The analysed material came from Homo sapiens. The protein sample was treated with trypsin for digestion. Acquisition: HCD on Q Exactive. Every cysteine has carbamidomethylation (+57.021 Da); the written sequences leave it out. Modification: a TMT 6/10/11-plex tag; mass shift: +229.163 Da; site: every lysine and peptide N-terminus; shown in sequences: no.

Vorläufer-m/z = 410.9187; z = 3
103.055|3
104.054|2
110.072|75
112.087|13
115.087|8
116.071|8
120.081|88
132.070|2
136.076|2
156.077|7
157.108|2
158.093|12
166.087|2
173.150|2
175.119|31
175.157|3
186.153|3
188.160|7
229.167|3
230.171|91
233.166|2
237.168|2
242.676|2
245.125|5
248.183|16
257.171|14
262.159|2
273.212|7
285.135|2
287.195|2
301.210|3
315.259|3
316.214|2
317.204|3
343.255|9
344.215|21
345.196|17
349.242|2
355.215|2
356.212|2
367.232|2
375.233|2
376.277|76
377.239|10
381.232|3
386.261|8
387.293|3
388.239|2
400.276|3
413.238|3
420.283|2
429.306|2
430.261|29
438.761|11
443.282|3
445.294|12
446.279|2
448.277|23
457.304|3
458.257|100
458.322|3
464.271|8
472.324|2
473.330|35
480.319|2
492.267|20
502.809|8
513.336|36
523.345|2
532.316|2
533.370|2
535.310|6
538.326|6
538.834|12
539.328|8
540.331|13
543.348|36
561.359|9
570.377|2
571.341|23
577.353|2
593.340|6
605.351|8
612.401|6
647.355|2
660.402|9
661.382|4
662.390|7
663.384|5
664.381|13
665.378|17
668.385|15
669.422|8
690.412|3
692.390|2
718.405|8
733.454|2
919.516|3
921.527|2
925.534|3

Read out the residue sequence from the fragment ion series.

Precursor m/z = 410.9187, charge = 3+, neutral mass = 1229.734 Da.

y ions: C-terminus first, starting mass water plus a proton (19.018):
y1 376.277: +357.259 = K(+229.16)
y2 513.336: +137.059 = H
y3 660.402: +147.066 = F
From the final y ion to the whole peptide (MH+): 570.34 = residues not identified by this step

b ladder, starting at 1.007 for a proton, read from the N-terminus:
b1 287.195: +286.188 = G with the terminal +229.16
b2 344.215: +57.020 = G
b3 458.257: +114.042 = N
b4 571.341: +113.084 = L/I
b5 718.405: +147.064 = F
Going from the last b ion to the whole peptide (MH+ minus water): 494.33 = a gap that fits H + K(+229.16) (order open)

The match is the peptide GGNIFHK. Its calculated mass is 1229.729 Da. The masses do not tell L from I, so that choice is not read from the ladders.

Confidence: 0.95
Fragment matches: 110.072: Imm-H, 120.081: Imm-F, 230.171: whole tag, 257.171: y2++, 285.135: int FH, 287.195: b1, 316.214: a2, 344.215: b2, 376.277: y1, 430.261: a3, 458.257: b3, 464.271: y6-NH3++, 513.336: y2, 543.348: a4, 571.341: b4, 660.402: y3, 690.412: a5, 718.405: b5